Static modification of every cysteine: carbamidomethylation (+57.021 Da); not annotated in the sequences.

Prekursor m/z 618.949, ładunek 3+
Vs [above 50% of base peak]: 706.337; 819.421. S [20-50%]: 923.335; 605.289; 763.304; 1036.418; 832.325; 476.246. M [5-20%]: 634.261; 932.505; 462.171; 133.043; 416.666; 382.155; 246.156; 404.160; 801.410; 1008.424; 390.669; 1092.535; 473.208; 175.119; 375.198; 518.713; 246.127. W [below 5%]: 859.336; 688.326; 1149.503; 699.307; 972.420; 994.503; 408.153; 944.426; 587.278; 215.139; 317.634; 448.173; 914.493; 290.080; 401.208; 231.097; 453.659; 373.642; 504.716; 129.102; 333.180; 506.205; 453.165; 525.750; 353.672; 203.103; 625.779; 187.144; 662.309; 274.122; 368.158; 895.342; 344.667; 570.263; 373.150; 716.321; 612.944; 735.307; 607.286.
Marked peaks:
175.119: y1 +R
246.156: y2 +A
375.198: y3 +E
476.246: y4 +T
605.289: y5 +E
706.337: y6 +T
353.672: y6^2+
819.421: y7 +L
932.505: y8 +I
1092.535: y9 +C
506.205: b4
634.261: b5 +Q
317.634: b5^2+
763.304: b6 +E
382.155: b6^2+
923.335: b7 +C
462.171: b7^2+
1036.418: b8 +I
518.713: b8^2+
1149.503: b9 +L
625.779: b10^2+ +T
587.278: y5-18
688.326: y6-18
344.667: y6-18^2+
801.410: y7-18
401.208: y7-18^2+
914.493: y8-18
570.263: b5-64
699.307: b6-64
373.150: b6-18^2+
373.642: b6-17^2+
859.336: b7-64
453.165: b7-18^2+
453.659: b7-17^2+
972.420: b8-64
735.307: a6
895.342: a7
1008.424: a8
612.944: precursor-18^3+
187.144: internal LT-28
203.103: internal TE-28
215.139: internal LT
231.097: internal TE
246.127: internal CI-28
274.122: internal CI
290.080: internal EC
133.043: imm. C(cam)
Putative peptide: M[Oxidation]RDSQECILTETEAR
Chance of being right: 99%
Chemical formula: C72H123N23O30S2; Bonds covered: 11 of 14; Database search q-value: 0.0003; Protein match: Keratin, type I cytoskeletal 39 (KRT39, Q6A163); Precursor neutral mass: 1853.825 Da

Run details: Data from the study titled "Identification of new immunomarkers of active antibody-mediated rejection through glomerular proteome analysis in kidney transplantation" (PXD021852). Source species: Homo sapiens. The sample: material: laser-microdissected glomeruli from FFPE kidney allograft biopsy. Proteolysis was carried out with trypsin. Which instrument? Orbitrap Fusion Lumos.